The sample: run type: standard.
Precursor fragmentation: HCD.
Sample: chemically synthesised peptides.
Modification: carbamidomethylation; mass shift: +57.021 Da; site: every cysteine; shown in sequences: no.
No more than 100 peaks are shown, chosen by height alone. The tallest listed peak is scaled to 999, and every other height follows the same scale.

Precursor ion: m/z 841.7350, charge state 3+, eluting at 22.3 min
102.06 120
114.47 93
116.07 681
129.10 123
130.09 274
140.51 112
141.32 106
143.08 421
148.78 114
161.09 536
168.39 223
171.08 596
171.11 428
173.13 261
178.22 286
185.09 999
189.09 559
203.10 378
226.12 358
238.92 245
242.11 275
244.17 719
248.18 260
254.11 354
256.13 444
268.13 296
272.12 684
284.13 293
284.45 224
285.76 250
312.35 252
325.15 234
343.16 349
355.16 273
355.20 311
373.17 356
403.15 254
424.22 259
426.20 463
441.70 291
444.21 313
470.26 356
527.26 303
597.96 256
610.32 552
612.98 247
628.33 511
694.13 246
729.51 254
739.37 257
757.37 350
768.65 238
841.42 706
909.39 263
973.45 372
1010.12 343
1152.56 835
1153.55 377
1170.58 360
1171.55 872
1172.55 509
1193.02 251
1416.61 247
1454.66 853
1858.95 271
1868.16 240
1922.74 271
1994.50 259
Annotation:
244.17  y2 +PK
470.26  y4 +PE
628.33  y6 +TG
757.37  y7 +E
189.09  b2 +ST
129.10  y1-H2O
130.09  y1-NH3
355.20  y3-H2O
610.32  y6-H2O
739.37  y7-H2O
1152.56  y11-H2O
1153.55  y11-NH3
1454.66  y14-NH3
171.08  b2-H2O
272.12  b3-H2O
373.17  b4-H2O
161.09  a2
256.13  internal TGP
284.13  internal GPE
102.06  immonium E
Possible identities: {"STTTTTSATTVATEPTSQETGPEPK": "90%"}
Modifications: none
Calculated monoisotopic mass: 2522.1872 Da
Cleavages seen: 5 of 24
Order not shown by the fragments: S1-T2, T3-Q18, T20-G21, P22-E23, P24-K25